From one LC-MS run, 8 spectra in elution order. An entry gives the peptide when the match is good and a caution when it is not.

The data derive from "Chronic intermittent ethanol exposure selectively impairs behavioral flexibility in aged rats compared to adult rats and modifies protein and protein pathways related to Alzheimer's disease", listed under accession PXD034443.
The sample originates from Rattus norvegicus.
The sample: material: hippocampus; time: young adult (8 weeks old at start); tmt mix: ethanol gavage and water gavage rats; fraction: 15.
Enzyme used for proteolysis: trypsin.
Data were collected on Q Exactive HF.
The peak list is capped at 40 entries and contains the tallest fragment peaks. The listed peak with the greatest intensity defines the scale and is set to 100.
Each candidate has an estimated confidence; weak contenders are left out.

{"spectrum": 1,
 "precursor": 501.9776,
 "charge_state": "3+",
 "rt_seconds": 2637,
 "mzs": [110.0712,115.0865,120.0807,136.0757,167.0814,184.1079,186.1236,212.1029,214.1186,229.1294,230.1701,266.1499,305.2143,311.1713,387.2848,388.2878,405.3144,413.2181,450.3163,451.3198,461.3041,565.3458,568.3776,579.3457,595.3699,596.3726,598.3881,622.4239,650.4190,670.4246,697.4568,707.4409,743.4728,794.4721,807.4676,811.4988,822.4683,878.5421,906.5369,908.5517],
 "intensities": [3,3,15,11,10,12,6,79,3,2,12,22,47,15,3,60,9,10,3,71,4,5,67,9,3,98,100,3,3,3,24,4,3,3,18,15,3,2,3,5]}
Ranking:
1. K[+304.2071]YPNVFK[+304.2071] - likely, 70%
2. [+304.2071]-KYPNVFK[+304.2071] - long shot, 15%
Species: Rattus norvegicus
Precursor neutral mass: 1502.911 Da
Labelled peaks (first sequence):
Imm-F: 120.0807
Imm-Y: 136.0757
internal PN-28: 184.1079
internal NV-28: 186.1236
internal PN: 212.1029
internal NV: 214.1186
intact tag: 305.2143
internal PNV: 311.1713
a1: 405.3144
y1: 451.3198
a2: 568.3776
b2-17: 579.3457
b2: 596.3726
y2: 598.3881
y3: 697.4568
y4-17: 794.4721
b4: 807.4676
y4: 811.4988
a5: 878.5421
b5: 906.5369
y5: 908.5517

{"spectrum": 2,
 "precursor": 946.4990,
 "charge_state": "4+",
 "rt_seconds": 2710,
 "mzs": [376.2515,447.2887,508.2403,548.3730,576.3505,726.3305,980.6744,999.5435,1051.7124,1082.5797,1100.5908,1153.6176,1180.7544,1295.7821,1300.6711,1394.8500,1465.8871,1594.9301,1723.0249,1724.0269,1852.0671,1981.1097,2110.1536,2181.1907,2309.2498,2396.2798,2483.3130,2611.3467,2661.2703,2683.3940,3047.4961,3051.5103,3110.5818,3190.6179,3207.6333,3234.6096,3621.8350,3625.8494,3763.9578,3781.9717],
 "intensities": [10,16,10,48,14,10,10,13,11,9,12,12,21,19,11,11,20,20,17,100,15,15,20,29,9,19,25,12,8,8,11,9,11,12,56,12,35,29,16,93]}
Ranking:
1. AAQPPTETAESSQAEEEK[+304.2071]EAVDEAK[+304.2071]PK[+304.2071] - very likely, 90%
Theoretical neutral mass: 3781.9679 Da
Precursor mass error: -0.3 ppm
Cleavages seen: 8 of 26
Species: Rattus norvegicus
Precursor neutral mass: 3781.967 Da
Labelled peaks:
y2: 548.3730
y3: 980.6744
y4: 1051.7124
y5: 1180.7544
y6: 1295.7821
y7: 1394.8500
y8: 1465.8871
y9: 1594.9301

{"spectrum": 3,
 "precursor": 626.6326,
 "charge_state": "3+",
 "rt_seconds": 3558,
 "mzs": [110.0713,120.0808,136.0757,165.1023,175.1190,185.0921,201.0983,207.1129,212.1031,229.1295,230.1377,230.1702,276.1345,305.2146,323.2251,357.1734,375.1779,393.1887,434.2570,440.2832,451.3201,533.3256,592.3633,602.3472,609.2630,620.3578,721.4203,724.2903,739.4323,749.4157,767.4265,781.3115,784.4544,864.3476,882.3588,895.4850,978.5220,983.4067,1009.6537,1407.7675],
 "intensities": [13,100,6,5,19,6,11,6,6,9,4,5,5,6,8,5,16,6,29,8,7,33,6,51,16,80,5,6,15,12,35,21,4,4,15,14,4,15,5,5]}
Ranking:
1. [+304.2071]-EVSFQTTGDSEW[+31.9898]R - very likely, 90%
Theoretical neutral mass: 1876.8764 Da
Precursor mass error: -0.2 ppm
Cleavages seen: 11 of 12
Species: Rattus norvegicus
Precursor neutral mass: 1876.876 Da
Labelled peaks:
Imm-F: 120.0808
y1: 175.1190
internal FQ: 276.1345
intact tag: 305.2146
y2-18: 375.1779
y2: 393.1887
b1: 434.2570
b2: 533.3256
a3: 592.3633
b3-18: 602.3472
y4: 609.2630
b3: 620.3578
y5: 724.2903
a4: 739.4323
b4-18: 749.4157
b4: 767.4265
y6: 781.3115
y7-18: 864.3476
y7: 882.3588
b5: 895.4850
b6-18: 978.5220
y8: 983.4067

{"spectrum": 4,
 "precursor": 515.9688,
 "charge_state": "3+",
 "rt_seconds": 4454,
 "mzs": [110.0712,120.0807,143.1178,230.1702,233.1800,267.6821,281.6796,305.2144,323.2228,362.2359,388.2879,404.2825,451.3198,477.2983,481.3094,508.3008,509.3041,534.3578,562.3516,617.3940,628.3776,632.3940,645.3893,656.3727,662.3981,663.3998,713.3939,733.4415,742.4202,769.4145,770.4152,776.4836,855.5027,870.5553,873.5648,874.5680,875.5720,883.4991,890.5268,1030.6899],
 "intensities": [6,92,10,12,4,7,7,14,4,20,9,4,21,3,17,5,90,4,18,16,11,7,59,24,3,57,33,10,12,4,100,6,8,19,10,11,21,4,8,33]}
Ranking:
1. [+304.2071]-GFFGGLET[-18.0106]K[+304.2071] - very likely, 85%
Theoretical neutral mass: 1544.8848 Da
Precursor mass error: -0.2 ppm
Cleavages seen: 8 of 8
Species: Rattus norvegicus
Precursor neutral mass: 1544.885 Da
Labelled peaks:
Imm-F: 120.0807
y2^2+: 267.6821
intact tag: 305.2144
b1: 362.2359
y1: 451.3198
a2: 481.3094
b2: 509.3041
y2: 534.3578
a3: 628.3776
y3-18: 645.3893
b3: 656.3727
y3: 663.3998
b4: 713.3939
a5: 742.4202
b5: 770.4152
y4: 776.4836
a6: 855.5027
b6: 883.4991
y6: 890.5268

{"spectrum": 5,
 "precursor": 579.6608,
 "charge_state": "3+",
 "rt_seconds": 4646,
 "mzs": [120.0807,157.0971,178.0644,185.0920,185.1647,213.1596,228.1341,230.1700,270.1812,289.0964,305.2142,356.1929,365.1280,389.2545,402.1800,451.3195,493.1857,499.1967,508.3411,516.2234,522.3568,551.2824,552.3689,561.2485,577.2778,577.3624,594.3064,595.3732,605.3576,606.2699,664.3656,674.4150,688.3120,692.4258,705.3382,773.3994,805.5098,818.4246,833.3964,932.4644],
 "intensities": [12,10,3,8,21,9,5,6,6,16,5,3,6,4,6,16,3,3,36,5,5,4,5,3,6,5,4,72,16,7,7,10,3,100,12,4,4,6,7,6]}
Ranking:
1. VLGFC[+57.0215]QLNLPSGK[+304.2071] - near certain, 99%
Theoretical neutral mass: 1735.9616 Da
Precursor mass error: -0.6 ppm
Cleavages seen: 10 of 12
Species: Rattus norvegicus
Precursor neutral mass: 1735.961 Da
Labelled peaks:
Imm-F: 120.0807
internal PS-28: 157.0971
internal PS: 185.0920
a2: 185.1647
b2: 213.1596
internal LN: 228.1341
b3: 270.1812
internal C[+57.0215]Q: 289.0964
intact tag: 305.2142
internal QLN: 356.1929
internal GFC[+57.0215]: 365.1280
internal C[+57.0215]QL: 402.1800
y1: 451.3195
internal GFC[+57.0215]Q: 493.1857
y2: 508.3411
internal C[+57.0215]QLN: 516.2234
b5: 577.2778
y3-18: 577.3624
y3: 595.3732
y4-18: 674.4150
b6-17: 688.3120
y4: 692.4258
b6: 705.3382
y5: 805.5098
b7: 818.4246
b8: 932.4644

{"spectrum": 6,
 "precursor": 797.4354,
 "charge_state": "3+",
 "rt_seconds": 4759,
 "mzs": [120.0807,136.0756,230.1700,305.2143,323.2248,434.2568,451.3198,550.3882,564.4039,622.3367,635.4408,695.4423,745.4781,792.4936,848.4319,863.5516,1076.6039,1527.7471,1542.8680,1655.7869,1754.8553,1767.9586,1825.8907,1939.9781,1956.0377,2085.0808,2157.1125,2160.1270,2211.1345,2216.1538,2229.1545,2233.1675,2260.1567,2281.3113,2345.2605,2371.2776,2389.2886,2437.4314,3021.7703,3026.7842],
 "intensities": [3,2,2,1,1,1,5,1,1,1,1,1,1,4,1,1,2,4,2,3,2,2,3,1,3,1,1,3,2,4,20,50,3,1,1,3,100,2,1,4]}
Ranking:
1. [+304.2071]-ETSPETSLIQDEVALK[+304.2071] plus a sodium ion in place of a proton (+21.982 Da), site not determined - toss-up, 40%
Precursor neutral mass: 2389.284 Da
Labelled peaks:
intact tag: 305.2143
b1: 434.2568
y1: 451.3198
y2: 564.4039
b3: 622.3367
y3: 635.4408
b5: 848.4319
y5: 863.5516
b11: 1527.7471
y11: 1542.8680
b15: 1939.9781

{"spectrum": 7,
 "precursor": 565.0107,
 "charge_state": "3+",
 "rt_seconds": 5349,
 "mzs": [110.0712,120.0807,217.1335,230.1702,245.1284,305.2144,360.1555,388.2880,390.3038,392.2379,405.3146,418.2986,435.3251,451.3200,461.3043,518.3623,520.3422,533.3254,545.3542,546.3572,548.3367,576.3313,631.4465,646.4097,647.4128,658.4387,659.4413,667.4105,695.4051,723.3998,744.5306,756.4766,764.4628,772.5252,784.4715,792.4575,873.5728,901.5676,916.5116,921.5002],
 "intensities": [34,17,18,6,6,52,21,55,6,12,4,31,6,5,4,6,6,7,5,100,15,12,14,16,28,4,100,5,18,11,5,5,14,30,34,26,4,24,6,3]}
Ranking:
1. [+304.2071]-LQLLEPFD[-18.0106]K[+304.2071] - very likely, 90%
Theoretical neutral mass: 1692.0107 Da
Precursor mass error: -0.3 ppm
Cleavages seen: 8 of 8
Species: Rattus norvegicus
Precursor neutral mass: 1692.010 Da
Labelled peaks:
Imm-F: 120.0807
internal PF-28: 217.1335
internal PF: 245.1284
intact tag: 305.2144
a1: 390.3038
b1: 418.2986
y1: 451.3200
a2: 518.3623
b2: 546.3572
y2: 548.3367
a3: 631.4465
b3: 659.4413
y3: 695.4051
a4: 744.5306
b4: 772.5252
y4: 792.4575
a5: 873.5728
b5: 901.5676
y5: 921.5002

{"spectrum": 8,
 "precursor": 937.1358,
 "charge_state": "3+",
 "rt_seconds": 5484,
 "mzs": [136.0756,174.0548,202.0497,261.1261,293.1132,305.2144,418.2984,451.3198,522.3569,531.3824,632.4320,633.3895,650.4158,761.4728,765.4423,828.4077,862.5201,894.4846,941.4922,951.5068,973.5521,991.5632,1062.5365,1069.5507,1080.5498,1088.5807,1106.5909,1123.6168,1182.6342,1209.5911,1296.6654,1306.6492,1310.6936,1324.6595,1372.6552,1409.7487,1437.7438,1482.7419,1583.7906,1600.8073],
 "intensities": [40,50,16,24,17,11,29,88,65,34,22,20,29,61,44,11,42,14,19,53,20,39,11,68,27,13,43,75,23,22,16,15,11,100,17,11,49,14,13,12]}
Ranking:
1. [+304.2071]-LLTETEDW[+31.9898]LYEEGEDQAK[+304.2071] - very likely, 90%
Theoretical neutral mass: 2808.3838 Da
Precursor mass error: +0.6 ppm
Cleavages seen: 17 of 17
Species: Rattus norvegicus
Precursor neutral mass: 2808.386 Da
Labelled peaks:
Imm-Y: 136.0756
internal YE: 293.1132
intact tag: 305.2144
b1: 418.2984
y1: 451.3198
y2: 522.3569
b2: 531.3824
b3: 632.4320
y3-17: 633.3895
y3: 650.4158
b4: 761.4728
y4: 765.4423
b5: 862.5201
y5: 894.4846
y6: 951.5068
b6-18: 973.5521
b6: 991.5632
y7-18: 1062.5365
y7: 1080.5498
b7-18: 1088.5807
b7: 1106.5909
y8: 1209.5911
a8: 1296.6654
b8-18: 1306.6492
b8: 1324.6595
y9: 1372.6552
a9: 1409.7487
b9: 1437.7438
b10: 1600.8073